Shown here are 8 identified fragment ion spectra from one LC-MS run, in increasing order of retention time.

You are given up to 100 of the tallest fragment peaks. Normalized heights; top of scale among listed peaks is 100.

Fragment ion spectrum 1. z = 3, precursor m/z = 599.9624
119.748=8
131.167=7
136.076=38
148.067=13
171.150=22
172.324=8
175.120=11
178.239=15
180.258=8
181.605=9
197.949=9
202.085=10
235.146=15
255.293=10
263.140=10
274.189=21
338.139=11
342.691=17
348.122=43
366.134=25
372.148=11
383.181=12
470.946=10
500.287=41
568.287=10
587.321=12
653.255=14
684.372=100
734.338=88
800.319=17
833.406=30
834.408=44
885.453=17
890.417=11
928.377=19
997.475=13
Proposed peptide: VVSQQNEQSNPSPEVR, probability 0.90
Chemical formula: C73H120N24O29 | Monoisotopic mass: 1796.8653 Da | Share of listed intensity explained: 32% | Species: Caenorhabditis elegans
Annotation:
mz,ion
175.120,y1
274.189,y2
500.287,y4
587.321,y5
684.372,y6
342.691,y6++
885.453,y8
171.150,a2

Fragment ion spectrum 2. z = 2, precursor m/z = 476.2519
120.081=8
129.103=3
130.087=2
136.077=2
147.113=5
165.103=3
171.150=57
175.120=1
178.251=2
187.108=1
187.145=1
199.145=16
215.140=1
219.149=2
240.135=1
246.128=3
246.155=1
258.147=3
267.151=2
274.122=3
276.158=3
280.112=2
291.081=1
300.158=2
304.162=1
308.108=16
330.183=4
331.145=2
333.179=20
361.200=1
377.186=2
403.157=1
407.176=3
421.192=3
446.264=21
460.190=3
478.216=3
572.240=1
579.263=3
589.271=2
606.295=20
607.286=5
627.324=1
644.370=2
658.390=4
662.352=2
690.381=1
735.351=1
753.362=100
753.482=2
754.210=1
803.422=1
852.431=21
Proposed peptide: VVFC[+57.0215]IGEK, probability 0.99
Chemical formula: C43H70N10O12S | Monoisotopic mass: 950.4895 Da | Share of listed intensity explained: 87% | Species: Caenorhabditis elegans
Annotation:
mz,ion
147.113,y1
276.158,y2
333.179,y3
446.264,y4
606.295,y5
753.362,y6
377.186,y6++
852.431,y7
199.145,b2
129.103,y1-H2O
130.087,y1-NH3
258.147,y2-H2O
589.271,y5-NH3
735.351,y6-H2O
171.150,a2
246.128,C[+57.0215]I-CO internal
274.122,C[+57.0215]I internal
280.112,FC[+57.0215]-CO internal
300.158,IGE internal
308.108,FC[+57.0215] internal
331.145,C[+57.0215]IG internal
407.176,VFC[+57.0215] internal
421.192,FC[+57.0215]I internal
460.190,C[+57.0215]IGE internal
478.216,FC[+57.0215]IG internal
120.081,immonium F

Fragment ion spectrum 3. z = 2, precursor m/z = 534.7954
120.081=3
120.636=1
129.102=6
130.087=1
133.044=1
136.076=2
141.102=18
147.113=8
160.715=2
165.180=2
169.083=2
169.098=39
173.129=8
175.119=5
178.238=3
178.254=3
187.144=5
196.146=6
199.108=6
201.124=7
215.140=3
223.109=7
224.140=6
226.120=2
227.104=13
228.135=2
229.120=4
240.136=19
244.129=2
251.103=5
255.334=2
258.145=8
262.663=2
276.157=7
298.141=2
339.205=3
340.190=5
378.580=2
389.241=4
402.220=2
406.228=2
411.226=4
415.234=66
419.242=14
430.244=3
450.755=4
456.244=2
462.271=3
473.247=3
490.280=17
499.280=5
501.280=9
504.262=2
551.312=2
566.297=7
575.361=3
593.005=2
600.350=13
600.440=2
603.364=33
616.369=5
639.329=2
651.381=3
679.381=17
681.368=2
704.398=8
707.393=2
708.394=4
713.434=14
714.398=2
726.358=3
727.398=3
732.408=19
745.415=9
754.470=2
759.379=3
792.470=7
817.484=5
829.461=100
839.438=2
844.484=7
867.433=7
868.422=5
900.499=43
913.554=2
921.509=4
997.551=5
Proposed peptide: APAPELAPFR, probability 0.99
Chemical formula: C50H77N13O13 | Monoisotopic mass: 1067.5764 Da | Share of listed intensity explained: 60% | Species: Caenorhabditis elegans
Annotation:
mz,ion
175.119,y1
419.242,y3
490.280,y4
603.364,y5
732.408,y6
829.461,y7
415.234,y7++
900.499,y8
450.755,y8++
997.551,y9
499.280,y9++
169.098,b2
240.136,b3
402.220,y3-NH3
714.398,y6-H2O
406.228,y7-H2O++
141.102,a2
199.108,PE-CO internal
227.104,PE internal
298.141,APE internal
340.190,PEL internal
411.226,APEL internal
120.081,immonium F

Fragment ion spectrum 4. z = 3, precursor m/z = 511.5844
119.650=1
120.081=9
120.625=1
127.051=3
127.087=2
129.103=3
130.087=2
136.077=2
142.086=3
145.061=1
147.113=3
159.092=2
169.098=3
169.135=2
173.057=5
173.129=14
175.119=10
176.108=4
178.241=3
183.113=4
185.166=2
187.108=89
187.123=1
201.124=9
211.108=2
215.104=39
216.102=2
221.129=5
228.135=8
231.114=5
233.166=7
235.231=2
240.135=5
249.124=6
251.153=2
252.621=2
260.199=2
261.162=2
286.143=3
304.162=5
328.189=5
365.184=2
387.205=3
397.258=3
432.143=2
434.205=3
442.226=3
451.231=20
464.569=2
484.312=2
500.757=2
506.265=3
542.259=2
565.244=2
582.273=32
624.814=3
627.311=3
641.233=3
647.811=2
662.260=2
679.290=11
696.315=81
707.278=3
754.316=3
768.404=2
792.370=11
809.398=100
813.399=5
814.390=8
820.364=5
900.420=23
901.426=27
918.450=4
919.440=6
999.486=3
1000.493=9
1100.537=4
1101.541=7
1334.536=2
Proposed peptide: GDLFTVSWDDHLK, probability 0.90
Chemical formula: C70H101N17O22 | Monoisotopic mass: 1531.7307 Da | Share of listed intensity explained: 11% | Species: Caenorhabditis elegans
Annotation:
mz,ion
147.113,y1
260.199,y2
397.258,y3
627.311,y5
813.399,y6
900.420,y7
999.486,y8
1100.537,y9
173.057,b2
286.143,b3
129.103,y1-H2O
130.087,y1-NH3
542.259,y9-NH3++
145.061,a2
120.081,immonium F
159.092,immonium W
Further peaks fit a co-eluting peptide: DVLNMFER, 2+, precursor 512.25. Ions: y1 175.119, b2 215.104, y2 304.162, b3 328.189, y3 451.231, y4 582.273, y5 696.315, y6 809.398

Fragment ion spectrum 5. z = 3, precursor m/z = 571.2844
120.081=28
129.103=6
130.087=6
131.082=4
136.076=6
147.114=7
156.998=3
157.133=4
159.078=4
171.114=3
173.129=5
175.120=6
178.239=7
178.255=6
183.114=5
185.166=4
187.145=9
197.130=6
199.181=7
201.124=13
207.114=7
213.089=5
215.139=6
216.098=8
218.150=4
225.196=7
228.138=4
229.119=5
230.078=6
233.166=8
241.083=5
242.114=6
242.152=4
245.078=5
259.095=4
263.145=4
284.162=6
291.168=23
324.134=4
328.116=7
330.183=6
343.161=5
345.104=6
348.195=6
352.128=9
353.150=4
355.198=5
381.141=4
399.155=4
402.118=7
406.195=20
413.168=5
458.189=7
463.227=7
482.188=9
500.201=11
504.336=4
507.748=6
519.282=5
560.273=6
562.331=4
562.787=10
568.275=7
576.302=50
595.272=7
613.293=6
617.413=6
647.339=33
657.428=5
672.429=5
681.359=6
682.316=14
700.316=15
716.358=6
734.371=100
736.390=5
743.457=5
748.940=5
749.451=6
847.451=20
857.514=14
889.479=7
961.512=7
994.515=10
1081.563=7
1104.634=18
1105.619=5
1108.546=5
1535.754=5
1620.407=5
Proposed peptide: EESATLSFISAGIDGSK, probability 0.99
Chemical formula: C73H118N18O29 | Monoisotopic mass: 1710.8312 Da | Share of listed intensity explained: 56% | Species: Caenorhabditis elegans
Annotation:
mz,ion
147.114,y1
291.168,y3
406.195,y4
519.282,y5
576.302,y6
647.339,y7
734.371,y8
847.451,y9
1081.563,y11
259.095,b2
129.103,y1-H2O
130.087,y1-NH3
716.358,y8-H2O
241.083,b2-H2O
328.116,b3-H2O
399.155,b4-H2O
500.201,b5-H2O
700.316,b7-H2O
131.082,SA-CO internal
159.078,SA internal
171.114,GI internal
173.129,LS-CO internal
183.114,LS-H2O internal
187.145,TL-CO internal
197.130,TL-H2O internal
201.124,LS internal
215.139,TL internal
216.098,SAG internal
229.119,ID internal
242.152,AGI internal
330.183,LSF-H2O internal
343.161,GIDG internal
348.195,LSF internal
120.081,immonium F

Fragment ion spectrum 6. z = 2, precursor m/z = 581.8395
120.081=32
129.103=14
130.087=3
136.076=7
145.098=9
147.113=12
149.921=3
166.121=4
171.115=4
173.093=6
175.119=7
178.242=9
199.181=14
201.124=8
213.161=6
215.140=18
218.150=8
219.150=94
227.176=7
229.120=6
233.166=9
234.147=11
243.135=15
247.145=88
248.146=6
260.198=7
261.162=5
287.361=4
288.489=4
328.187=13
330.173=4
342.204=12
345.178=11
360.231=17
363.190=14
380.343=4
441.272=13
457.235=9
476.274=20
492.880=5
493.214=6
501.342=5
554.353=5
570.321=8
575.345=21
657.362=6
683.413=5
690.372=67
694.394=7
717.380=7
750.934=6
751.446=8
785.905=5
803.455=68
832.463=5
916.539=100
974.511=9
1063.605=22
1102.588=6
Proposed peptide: VFLIDVLESK, probability 0.99
Chemical formula: C55H91N11O16 | Monoisotopic mass: 1161.6645 Da | Share of listed intensity explained: 80% | Species: Caenorhabditis elegans
Annotation:
mz,ion
147.113,y1
234.147,y2
363.190,y3
476.274,y4
575.345,y5
690.372,y6
803.455,y7
916.539,y8
1063.605,y9
247.145,b2
360.231,b3
129.103,y1-H2O
130.087,y1-NH3
345.178,y3-H2O
219.150,a2
199.181,LI-CO internal
201.124,ID-CO internal
213.161,VL internal
215.140,LE-CO internal
227.176,LI internal
229.120,ID internal
233.166,FL-CO internal
243.135,LE internal
261.162,FL internal
328.187,IDV internal
342.204,LID internal
441.272,LIDV internal
457.235,DVLE internal
120.081,immonium F

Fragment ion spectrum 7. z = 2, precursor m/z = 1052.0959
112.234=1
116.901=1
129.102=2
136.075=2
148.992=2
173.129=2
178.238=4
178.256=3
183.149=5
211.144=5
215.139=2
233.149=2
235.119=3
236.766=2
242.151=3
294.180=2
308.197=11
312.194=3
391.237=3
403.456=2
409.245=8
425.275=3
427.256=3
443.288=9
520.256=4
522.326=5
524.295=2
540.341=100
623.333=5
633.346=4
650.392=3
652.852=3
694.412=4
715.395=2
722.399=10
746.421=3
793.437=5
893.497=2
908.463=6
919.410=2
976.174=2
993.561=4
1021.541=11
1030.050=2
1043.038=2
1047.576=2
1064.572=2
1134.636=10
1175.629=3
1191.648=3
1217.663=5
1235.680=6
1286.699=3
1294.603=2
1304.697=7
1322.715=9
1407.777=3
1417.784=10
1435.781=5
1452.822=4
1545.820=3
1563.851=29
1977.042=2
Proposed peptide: IQFPHVADLLTSIQPPLTL, probability 0.99
Chemical formula: C99H159N23O27 | Monoisotopic mass: 2102.1776 Da | Share of listed intensity explained: 77% | Species: Caenorhabditis elegans
Annotation:
mz,ion
233.149,y2
443.288,y4
540.341,y5
242.151,b2
623.333,b5
722.399,b6
793.437,b7
908.463,b8
1021.541,b9
1134.636,b10
1235.680,b11
1322.715,b12
1435.781,b13
1563.851,b14
215.139,y2-H2O
425.275,y4-H2O
522.326,y5-H2O
650.392,y6-H2O
1217.663,b11-H2O
1304.697,b12-H2O
652.852,b12-H2O++
1417.784,b13-H2O
1545.820,b14-H2O
183.149,PL-CO internal
211.144,PL internal
235.119,PH internal
294.180,PLT-H2O internal
308.197,PPL internal
312.194,PLT internal
409.245,PPLT internal

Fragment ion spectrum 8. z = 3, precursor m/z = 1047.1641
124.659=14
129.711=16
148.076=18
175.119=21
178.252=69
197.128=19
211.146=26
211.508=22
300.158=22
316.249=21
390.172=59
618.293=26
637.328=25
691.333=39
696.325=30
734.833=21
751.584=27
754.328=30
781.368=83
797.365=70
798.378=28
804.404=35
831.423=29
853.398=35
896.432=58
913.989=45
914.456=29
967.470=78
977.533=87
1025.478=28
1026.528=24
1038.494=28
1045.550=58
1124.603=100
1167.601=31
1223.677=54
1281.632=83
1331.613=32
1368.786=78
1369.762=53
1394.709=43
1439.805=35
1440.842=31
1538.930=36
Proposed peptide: M[+15.9949]ELIDLEDDQIDAEVLNSLAVTMENFR, probability 0.90
Chemical formula: C133H215N33O50S2 | Monoisotopic mass: 3138.4737 Da | Share of listed intensity explained: 29% | Species: Caenorhabditis elegans
Annotation:
mz,ion
175.119,y1
696.325,y5
797.365,y6
896.432,y7
967.470,y8
1167.601,y10
1281.632,y11
1394.709,y12
390.172,b3
1331.613,b11
300.158,IDA internal
Further peaks fit a co-eluting peptide: VDPSVSVFVDVQNTLVAPLIIQLGTEEQK, 3+, precursor 1046.90. Ions: y6 691.333, b8 831.423, y9 1045.550, y12 1368.786

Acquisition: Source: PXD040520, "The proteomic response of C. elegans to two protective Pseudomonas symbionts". The sample was taken from Caenorhabditis elegans. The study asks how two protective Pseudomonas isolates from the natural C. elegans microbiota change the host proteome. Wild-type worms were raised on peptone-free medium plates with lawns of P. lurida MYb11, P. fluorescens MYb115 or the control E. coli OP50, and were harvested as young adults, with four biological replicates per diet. About 1,500 worms per replicate were lysed with SDS/guanidinium buffer, sonicated with glass beads, reduced, alkylated and digested by SP3. Label-free DDA HCD nanoLC-MS/MS used a 2 h gradient on a 50 cm C18 column with an Orbitrap Fusion Lumos. The sample: material: whole body; genotype: wild type; treatment: Pseudomonas lurida MYb11; time: 12 h post L4 (young adult); medium: peptone-free medium plates. Proteins were digested with trypsin. Acquired on Orbitrap Fusion Lumos with HCD.